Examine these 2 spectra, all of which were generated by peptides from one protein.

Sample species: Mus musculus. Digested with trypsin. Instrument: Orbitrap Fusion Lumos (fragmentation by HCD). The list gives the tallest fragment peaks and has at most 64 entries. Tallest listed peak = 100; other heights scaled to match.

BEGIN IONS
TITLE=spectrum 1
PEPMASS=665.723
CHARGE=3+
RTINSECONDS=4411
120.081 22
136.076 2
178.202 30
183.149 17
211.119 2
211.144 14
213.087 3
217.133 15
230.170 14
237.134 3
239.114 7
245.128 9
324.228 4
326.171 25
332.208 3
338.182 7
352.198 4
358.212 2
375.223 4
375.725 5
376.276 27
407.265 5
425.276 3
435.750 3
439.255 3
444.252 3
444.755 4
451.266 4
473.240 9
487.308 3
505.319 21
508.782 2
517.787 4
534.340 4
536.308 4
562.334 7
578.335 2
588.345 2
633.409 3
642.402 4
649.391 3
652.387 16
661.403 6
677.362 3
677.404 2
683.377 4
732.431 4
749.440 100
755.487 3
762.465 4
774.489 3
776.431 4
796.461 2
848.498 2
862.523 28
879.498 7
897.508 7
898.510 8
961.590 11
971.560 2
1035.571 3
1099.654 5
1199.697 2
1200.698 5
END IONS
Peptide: FPLDPLITHVLPFEK(+229.16)
Match confidence: very high
What each peak is: 120.081 Imm-F, 183.149 internal-PL-28, 211.119 internal-TH-28, 211.144 internal-PL, 213.087 internal-DP, 217.133 a2, 230.170 tag ion, 237.134 internal-HV, 239.114 internal-TH, 245.128 b2, 324.228 internal-PLI, 326.171 internal-PLD, 338.182 internal-THV, 352.198 internal-ITH, 358.212 b3, 375.223 y4(2+), 376.276 y1, 425.276 internal-PLIT, 439.255 internal-LDPL, 451.266 internal-ITHV, 473.240 b4, 487.308 y2-18, 505.319 y2, 508.782 b9-18(2+), 517.787 b9(2+), 536.308 internal-PLDPL, 562.334 internal-PLITH, 649.391 internal-PLDPLI, 652.387 y3, 661.403 internal-PLITHV, 683.377 b6, 749.440 y4, 796.461 b7, 862.523 y5, 879.498 b8-18, 897.508 b8, 898.510 b8 M+1, 961.590 y6, 1199.697 y8

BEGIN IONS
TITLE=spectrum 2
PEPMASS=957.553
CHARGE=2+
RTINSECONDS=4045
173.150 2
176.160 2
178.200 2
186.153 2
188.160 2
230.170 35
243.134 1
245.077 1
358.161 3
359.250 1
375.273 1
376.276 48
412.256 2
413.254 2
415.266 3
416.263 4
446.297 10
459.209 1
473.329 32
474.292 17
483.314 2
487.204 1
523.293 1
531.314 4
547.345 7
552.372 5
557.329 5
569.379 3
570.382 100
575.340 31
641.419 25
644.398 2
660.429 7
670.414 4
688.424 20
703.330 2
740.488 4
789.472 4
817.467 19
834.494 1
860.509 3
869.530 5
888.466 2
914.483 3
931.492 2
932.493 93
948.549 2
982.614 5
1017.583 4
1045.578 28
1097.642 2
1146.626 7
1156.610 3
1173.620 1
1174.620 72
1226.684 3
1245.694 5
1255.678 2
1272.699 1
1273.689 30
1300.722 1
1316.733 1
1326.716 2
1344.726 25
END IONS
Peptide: (+229.16)-PFTIEDIEVAPPK(+229.16)
Match confidence: very high
What each peak is: 230.170 tag ion, 243.134 internal-IE, 245.077 internal-ED, 358.161 internal-IED, 359.250 y1-17, 376.276 y1, 446.297 a2, 459.209 internal-TIED, 473.329 y2, 474.292 b2, 487.204 internal-EDIE, 547.345 a3, 552.372 y3-18, 557.329 b3-18, 570.382 y3, 575.340 b3, 641.419 y4, 660.429 a4, 670.414 b4-18, 688.424 b4, 740.488 y5, 789.472 a5, 817.467 b5, 869.530 y6, 914.483 b6-18, 932.493 b6, 948.549 parent-18(2+), 982.614 y7, 1017.583 a7, 1045.578 b7, 1097.642 y8, 1146.626 a8, 1156.610 b8-18, 1174.620 b8, 1226.684 y9, 1245.694 a9, 1255.678 b9-18, 1273.689 b9, 1316.733 a10, 1326.716 b10-18, 1344.726 b10

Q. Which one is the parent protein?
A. Alcohol dehydrogenase 1 (Adh1, P00329).

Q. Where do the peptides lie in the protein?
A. PFTIEDIEVAPPK (21-33), FPLDPLITHVLPFEK (341-355).

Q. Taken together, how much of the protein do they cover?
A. Together they cover 28 out of 375 residues (7%).